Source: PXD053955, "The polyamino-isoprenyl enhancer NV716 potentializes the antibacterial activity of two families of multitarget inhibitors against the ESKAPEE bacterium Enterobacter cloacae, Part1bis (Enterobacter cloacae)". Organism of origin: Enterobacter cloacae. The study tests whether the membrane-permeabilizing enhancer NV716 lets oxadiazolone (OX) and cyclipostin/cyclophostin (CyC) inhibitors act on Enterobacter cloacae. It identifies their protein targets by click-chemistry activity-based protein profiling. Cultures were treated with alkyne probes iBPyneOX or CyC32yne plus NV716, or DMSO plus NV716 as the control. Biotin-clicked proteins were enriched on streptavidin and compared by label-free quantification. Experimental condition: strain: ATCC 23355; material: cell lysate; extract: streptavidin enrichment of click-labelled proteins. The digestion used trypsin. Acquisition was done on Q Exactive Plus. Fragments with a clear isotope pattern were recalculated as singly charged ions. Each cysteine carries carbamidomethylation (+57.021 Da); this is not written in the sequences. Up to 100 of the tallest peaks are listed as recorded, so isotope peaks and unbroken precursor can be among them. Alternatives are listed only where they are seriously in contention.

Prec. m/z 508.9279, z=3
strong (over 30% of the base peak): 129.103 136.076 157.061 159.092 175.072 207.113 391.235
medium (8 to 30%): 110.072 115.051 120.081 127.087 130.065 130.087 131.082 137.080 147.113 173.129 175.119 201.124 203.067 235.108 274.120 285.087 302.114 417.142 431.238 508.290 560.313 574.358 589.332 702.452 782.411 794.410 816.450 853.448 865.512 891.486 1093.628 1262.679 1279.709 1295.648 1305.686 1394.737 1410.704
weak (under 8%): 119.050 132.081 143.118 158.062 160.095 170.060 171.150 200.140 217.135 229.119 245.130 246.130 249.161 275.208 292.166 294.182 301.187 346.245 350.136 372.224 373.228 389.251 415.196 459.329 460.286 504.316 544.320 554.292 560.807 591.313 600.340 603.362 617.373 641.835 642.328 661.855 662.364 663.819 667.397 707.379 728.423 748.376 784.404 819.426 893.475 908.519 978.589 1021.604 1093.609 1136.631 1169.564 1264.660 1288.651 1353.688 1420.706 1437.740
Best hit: SDWDIYK(+43.01)DIAKK (confidence 80%) or another sequence or form (confidence 20%)
Precursor neutral mass: 1523.762 Da
Peaks accounted for: 147.113 y1, 275.208 y2, 346.245 y3, 459.329 y4, 574.358 y5, 373.228 y6^2, 908.519 y7, 1021.604 y8, 1136.631 y9, 661.855 y10^2, 1437.740 y11, 203.067 b2, 129.103 y1-H2O, 130.087 y1-NH3, 728.423 y6-NH3, 891.486 y7-NH3, 1305.686 y10-NH3, 1420.706 y11-NH3, 175.072 a2, 415.196 internal WDI, 417.142 internal DWD, 136.076 imm(Y), 159.092 imm(W), 137.080 imm(Y) M+1, 160.095 imm(W) M+1